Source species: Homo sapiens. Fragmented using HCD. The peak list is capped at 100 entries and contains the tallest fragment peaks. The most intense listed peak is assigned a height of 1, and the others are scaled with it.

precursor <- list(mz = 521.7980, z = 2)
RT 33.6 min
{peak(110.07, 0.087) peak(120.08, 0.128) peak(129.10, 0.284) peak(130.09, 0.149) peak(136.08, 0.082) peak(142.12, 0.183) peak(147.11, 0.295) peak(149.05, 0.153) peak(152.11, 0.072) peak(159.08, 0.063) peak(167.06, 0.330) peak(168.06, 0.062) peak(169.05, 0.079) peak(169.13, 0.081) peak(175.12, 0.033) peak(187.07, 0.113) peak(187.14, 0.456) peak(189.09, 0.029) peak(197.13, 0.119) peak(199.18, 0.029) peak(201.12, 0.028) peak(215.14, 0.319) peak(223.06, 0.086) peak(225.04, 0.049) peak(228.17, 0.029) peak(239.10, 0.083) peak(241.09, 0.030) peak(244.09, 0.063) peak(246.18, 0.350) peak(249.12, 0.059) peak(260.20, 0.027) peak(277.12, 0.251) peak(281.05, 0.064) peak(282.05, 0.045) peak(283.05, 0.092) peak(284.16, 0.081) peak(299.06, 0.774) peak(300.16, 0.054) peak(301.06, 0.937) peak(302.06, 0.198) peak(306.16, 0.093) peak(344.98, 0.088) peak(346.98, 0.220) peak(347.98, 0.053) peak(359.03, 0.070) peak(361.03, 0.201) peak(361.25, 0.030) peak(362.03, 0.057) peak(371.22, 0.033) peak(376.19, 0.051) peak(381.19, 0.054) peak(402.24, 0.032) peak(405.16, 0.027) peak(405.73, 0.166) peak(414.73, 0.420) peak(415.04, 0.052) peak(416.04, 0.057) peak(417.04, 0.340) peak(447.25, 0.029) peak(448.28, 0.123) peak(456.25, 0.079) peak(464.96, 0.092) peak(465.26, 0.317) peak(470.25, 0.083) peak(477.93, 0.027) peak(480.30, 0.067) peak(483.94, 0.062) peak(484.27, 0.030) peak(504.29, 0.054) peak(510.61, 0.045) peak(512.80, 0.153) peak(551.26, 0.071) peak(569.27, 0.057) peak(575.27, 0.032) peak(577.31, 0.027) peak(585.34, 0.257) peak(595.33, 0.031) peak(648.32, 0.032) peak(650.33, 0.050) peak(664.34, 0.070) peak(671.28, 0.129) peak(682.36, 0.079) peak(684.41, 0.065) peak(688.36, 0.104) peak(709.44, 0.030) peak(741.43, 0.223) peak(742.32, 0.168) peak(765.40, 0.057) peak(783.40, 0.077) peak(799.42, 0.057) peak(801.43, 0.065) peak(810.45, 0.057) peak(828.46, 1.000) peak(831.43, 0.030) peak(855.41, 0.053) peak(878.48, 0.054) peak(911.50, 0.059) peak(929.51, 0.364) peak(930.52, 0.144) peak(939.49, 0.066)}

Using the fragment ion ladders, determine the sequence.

A neutral mass of 1041.581 Da follows from the precursor at m/z 521.7980 with charge 2+.

Stepping through the y ions from the C-terminus, beginning from water plus a proton (19.018):
y1 147.11: +128.09 = K
y2 260.20: +113.09 = L/I
y3 361.25: +101.05 = T
y4 448.28: +87.03 = S
y5 585.34: +137.06 = H
y6 684.41: +99.07 = V
y7 741.43: +57.02 = G
y8 828.46: +87.03 = S
y9 929.51: +101.05 = T
Going from the last y ion to the whole peptide (MH+): 113.08 = L/I

b ions: N-terminus first, starting mass one proton (1.007):
b2 215.14: +214.13 = tentatively L/I + T, order unknown
b? 682.36: +467.22 = a gap, not read here
b? 783.40: +101.04 = T
Subtract the last b ion from the whole peptide (MH+, less water): 241.18 = tentatively K + L/I, order unknown

Spectrum assigned to LTSGVHSTIK (calc. 1041.582 Da). These steps cannot tell L from I.

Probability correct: 99%
Annotated peaks:
| m/z | ion |
|---|---|
| 828.46 | y8 |
| 187.14 | a2 |
| 414.73 | y8^2 |
| 929.51 | y9 |
| 215.14 | b2 |
| 465.26 | y9^2 |
| 147.11 | y1 |
| 129.10 | y1-H2O |
| 585.34 | y5 |
| 741.43 | y7 |
| 405.73 | y8-H2O^2 |
| 512.80 | precursor-H2O^2 |
| 130.09 | y1-NH3 |
| 448.28 | y4 |
| 197.13 | b2-H2O |
| 110.07 | imm. H |
| 284.16 | b3-H2O |
| 682.36 | b7 |
| 456.25 | y9-H2O^2 |
| 783.40 | b8 |
| 664.34 | b7-H2O |
| 684.41 | y6 |
| 911.50 | y9-H2O |
| 765.40 | b8-H2O |
| 810.45 | y8-H2O |
| 381.19 | int SGVH |
| 878.48 | b9-H2O |
| 371.22 | y7^2 |
| 361.25 | y3 |
| 189.09 | int TS |
| 577.31 | b6-H2O |
| 260.20 | y2 |